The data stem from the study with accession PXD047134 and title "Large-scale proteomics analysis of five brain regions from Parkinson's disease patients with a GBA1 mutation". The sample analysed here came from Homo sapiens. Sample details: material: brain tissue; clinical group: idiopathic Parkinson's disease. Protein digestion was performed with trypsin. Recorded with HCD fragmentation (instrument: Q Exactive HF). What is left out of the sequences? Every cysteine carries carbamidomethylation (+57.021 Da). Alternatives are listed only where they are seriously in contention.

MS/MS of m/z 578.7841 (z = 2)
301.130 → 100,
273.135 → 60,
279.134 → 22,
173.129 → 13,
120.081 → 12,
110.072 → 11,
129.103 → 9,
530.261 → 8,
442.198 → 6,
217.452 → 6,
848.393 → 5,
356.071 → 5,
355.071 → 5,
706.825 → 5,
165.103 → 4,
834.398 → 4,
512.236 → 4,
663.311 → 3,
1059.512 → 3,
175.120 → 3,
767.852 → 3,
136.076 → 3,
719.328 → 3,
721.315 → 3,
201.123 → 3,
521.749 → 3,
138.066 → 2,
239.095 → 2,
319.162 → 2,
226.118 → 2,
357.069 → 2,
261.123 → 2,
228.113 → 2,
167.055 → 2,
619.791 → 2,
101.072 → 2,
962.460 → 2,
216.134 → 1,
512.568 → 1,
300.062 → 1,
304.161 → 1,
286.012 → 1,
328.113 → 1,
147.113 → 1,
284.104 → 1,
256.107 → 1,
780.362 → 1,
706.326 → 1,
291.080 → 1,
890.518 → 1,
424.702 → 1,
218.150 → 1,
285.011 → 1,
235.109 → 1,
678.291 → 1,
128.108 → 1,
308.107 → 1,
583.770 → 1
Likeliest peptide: PPQLSNSEER [fairly high]
Modified residues: none
Molecular formula: C47H77N15O19
Monoisotopic mass: 1155.5520 Da
Matched intensity: 8%
Bonds covered: 6 of 9
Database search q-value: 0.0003
Source protein: Dual specificity mitogen-activated protein kinase kinase 4 (MAP2K4, P45985)
Protein positions: 325-334
Organism: Homo sapiens
Measured neutral mass: 1155.554 Da
Specificity: one end was not made by the enzyme
Annotation: immonium Q 101.072 | y(1) 175.120 | y(2) 304.161 | y(9)-NH3^2+ 521.749 | y(9)^2+ 530.261 | y(6) 721.315 | y(7) 834.398 | y(8) 962.460 | y(9) 1059.512